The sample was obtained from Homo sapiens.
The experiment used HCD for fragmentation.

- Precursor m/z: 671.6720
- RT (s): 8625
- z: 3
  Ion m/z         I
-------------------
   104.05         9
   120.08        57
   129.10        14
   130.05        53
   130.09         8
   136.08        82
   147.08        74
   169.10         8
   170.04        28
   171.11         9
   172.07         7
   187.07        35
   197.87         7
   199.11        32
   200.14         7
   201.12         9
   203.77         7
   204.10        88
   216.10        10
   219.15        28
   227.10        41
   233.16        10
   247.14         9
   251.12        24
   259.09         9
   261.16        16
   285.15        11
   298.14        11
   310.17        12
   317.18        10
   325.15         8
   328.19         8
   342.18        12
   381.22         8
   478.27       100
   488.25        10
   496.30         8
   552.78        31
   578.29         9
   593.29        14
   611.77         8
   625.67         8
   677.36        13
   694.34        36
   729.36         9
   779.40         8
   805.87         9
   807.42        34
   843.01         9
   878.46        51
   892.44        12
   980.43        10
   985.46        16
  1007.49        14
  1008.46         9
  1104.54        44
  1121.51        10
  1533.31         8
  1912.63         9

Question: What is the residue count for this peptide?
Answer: The peptide has 19 residues.

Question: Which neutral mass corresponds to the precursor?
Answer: From (m/z − 1.00728) × 3 we get 2011.994 Da.

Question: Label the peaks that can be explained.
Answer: {"imm. F": 120.08, "y1-H2O+": 129.10, "y1-NH3+": 130.09, "imm. Y": 136.08, "y2-NH3++": 147.08, "int(PA)": 169.10, "int(GL)": 171.11, "int(PE-CO)": 199.11, "int(NT)": 216.10, "a2+": 219.15, "int(PE)": 227.10, "b2+": 247.14, "int(GLGG)": 285.15, "int(PEA)": 298.14, "y2+": 310.17, "y3+": 381.22, "y4+": 478.27, "y10++": 552.78, "y5+": 593.29, "y6+": 694.34, "b8-NH3+": 729.36, "y7+": 807.42, "y8+": 878.46, "b9-NH3+": 892.44, "y9+": 1007.49, "y10+": 1104.54}

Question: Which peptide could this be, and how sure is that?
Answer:
#1 VFNTGLGGYPEAITDPAYK, probability 99%

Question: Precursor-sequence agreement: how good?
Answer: The calculated m/z is 671.6703, so the error is +2.5 ppm.